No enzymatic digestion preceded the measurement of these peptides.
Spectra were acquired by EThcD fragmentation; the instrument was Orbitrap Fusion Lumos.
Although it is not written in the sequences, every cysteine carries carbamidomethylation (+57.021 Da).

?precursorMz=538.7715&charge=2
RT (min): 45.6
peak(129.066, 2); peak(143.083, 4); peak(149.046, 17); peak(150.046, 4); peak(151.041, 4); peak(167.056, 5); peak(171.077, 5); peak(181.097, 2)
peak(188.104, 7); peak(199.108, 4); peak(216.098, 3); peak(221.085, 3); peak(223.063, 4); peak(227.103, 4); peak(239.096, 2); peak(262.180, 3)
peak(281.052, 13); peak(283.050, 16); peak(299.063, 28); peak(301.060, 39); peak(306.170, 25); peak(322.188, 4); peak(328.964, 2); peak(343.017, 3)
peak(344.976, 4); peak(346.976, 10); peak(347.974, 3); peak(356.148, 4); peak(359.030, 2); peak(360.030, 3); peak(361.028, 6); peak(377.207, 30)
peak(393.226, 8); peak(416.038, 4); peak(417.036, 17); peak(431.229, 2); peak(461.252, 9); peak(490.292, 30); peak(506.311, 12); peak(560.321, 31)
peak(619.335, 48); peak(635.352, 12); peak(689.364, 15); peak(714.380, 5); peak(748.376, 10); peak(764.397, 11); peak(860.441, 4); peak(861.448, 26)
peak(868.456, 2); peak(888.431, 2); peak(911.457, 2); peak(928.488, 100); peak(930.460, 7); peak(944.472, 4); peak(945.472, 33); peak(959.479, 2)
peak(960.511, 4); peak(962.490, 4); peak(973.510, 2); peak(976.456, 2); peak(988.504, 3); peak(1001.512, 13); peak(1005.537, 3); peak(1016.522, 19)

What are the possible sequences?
{"NTPEEIARF": "99%"}

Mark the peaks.
181.097,internal-TP-H2O
188.104,a2
199.108,internal-TP
216.098,b2
227.103,internal-PE
306.170,z2
322.188,y2
356.148,internal-PEE
377.207,z3
393.226,y3
431.229,y7++
490.292,z4
506.311,y4
619.335,z5
635.352,y5
748.376,z6
764.397,y6
861.448,y7
911.457,b8
928.488,c8
945.472,y8-NH3
962.490,y8

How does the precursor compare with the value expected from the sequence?
The theoretical value, m/z 538.7722, yields a relative error of -1.3 ppm.

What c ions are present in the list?
c8.

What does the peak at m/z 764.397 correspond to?
The ion at m/z 764.397 is y6, corresponding to the last 6 residues (EEIARF), charge 1+.